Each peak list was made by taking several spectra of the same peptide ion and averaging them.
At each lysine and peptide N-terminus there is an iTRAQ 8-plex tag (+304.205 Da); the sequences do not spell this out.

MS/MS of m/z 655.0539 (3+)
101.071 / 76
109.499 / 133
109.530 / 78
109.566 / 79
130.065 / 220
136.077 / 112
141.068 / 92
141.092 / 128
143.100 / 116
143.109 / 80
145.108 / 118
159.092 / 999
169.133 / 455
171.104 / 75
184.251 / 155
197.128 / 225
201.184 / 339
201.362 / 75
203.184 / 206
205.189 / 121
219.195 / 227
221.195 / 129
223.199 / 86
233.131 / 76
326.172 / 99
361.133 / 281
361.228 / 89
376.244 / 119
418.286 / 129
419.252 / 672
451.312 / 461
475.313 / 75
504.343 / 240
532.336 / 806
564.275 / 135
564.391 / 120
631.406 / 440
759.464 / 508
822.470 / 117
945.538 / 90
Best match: NLVQWPVEEIK
ID confidence: firm
Modified residues: only the fixed ones; Molecular formula: C77[13C]14H147N21[15N]2O24; Bond coverage: 8 of 10
Interpreted peaks: 101.07 -> Q immonium | 159.09 -> W immonium | 169.13 -> internal-PV-CO | 197.13 -> internal-PV | 326.17 -> internal-PVE | 419.25 -> b1 | 451.31 -> y1 | 504.34 -> a2 | 532.34 -> b2 | 564.39 -> y2 | 631.41 -> b3 | 759.46 -> b4 | 822.47 -> y4 | 945.54 -> b5

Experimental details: The specimen is from Arabidopsis thaliana. For these spectra the fragmentation method was HCD.